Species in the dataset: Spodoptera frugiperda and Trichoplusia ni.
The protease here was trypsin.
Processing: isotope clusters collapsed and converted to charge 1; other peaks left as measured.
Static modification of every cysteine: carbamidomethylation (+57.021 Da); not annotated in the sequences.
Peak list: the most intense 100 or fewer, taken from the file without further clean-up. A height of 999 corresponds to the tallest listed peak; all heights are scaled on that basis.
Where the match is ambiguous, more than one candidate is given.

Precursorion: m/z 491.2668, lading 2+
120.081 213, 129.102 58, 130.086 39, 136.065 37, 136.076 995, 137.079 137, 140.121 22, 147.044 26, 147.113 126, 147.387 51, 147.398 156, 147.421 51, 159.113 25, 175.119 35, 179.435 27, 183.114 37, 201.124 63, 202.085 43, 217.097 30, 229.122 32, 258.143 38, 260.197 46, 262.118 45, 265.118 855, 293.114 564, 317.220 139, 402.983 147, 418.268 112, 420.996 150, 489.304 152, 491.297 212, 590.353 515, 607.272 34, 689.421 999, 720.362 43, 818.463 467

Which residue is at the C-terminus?
Lysine, symbol K.

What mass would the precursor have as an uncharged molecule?
980.519 Da = 2 × (m/z − 1.00728).

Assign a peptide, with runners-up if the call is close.
YEVTATGIK
Chance of being right: 99%
Runners-up: nothing close

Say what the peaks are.
y1 147.113; y2 260.197; y3 317.220; y4 418.268; y5 489.304; y6 590.353; y7 689.421; y8 818.463; b2 293.114; y1-H2O 129.102; y1-NH3 130.086; y4-NH3++ 201.124; a2 265.118; immonium Y 136.076; immonium Y 13C 137.079